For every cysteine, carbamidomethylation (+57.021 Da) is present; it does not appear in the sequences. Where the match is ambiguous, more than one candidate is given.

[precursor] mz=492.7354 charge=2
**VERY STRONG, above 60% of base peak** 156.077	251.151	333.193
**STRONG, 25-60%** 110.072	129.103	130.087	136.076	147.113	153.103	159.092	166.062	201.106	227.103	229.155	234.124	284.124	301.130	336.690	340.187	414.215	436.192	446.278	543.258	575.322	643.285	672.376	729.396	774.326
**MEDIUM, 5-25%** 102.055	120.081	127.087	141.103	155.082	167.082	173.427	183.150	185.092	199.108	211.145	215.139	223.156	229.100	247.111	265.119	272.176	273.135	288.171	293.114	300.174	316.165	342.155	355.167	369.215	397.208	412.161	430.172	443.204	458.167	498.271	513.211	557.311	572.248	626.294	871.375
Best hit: IPMAETWH (prob. 99%)
Chemical formula: C45H65N11O12S
Theoretical neutral mass: 983.4535 Da
Mass error: +2.8 ppm
Intensity explained: 22%
Bond coverage: 7 of 7
Measured neutral mass: 983.456 Da
Specificity: one end was not made by the enzyme
Residues whose order the peaks leave open: none
Peak annotations: 156.077 -> y1; 159.092 -> Imm-W; 110.072 -> Imm-H; 643.285 -> y5; 436.192 -> y7^2; 774.326 -> y6; 342.155 -> y2; 183.150 -> a2; 443.204 -> y3; 102.055 -> Imm-E; 211.145 -> b2; 871.375 -> y7; 572.248 -> y4

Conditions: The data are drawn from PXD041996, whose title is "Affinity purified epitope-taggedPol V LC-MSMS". The sample comes from Arabidopsis thaliana. Recorded for this sample: strain: T87 cell line; material: cultured cells; genotype: stably expressing 3xFLAG-10xHis-NRPE1 and GFP; extract: anti-FLAG affinity purified Pol V complex; medium: JPL3 medium. Proteolysis: trypsin. Measured on Q Exactive (HCD).